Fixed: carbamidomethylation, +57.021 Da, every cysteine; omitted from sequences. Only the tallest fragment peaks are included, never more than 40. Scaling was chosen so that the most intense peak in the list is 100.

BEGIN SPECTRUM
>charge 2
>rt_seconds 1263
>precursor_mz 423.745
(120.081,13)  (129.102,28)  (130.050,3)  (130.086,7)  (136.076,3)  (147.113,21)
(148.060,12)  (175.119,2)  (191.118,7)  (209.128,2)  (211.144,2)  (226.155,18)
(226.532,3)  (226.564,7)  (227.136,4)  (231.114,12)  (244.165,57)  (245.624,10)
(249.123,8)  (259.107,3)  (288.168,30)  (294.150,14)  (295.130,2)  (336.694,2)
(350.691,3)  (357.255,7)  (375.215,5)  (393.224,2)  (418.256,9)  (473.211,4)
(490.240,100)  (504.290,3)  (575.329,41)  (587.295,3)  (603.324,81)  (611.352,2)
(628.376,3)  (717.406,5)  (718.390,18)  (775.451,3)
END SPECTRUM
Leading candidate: AFRDIPK 99%
Mods: none; Formula: C39H63N11O10; Calculated monoisotopic mass: 845.4759 Da; Matched intensity: 73%; Species: Fervidobacterium pennivorans; Order not fixed by the main ion series: none
Peaks accounted for:
* 147.113 = y(1)
* 244.165 = y(2)
* 628.376 = y(5)
* 775.451 = y(6)
* 375.215 = b(3)
* 490.240 = b(4)
* 245.624 = b(4)(2+)
* 603.324 = b(5)
* 350.691 = b(6)(2+)
* 129.102 = y(1)-H2O
* 130.086 = y(1)-NH3
* 226.155 = y(2)-H2O
* 227.136 = y(2)-NH3
* 611.352 = y(5)-NH3
* 473.211 = b(4)-NH3
* 191.118 = a(2)
* 575.329 = a(5)
* 211.144 = internal-IP
* 120.081 = Imm-F

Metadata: Source organism: Fervidobacterium pennivorans DSM 9078. Conditions of this sample: strain: DSM 9078; genome: CP003260. Enzymatic digestion was performed using trypsin. Data were collected on Orbitrap Exploris 480.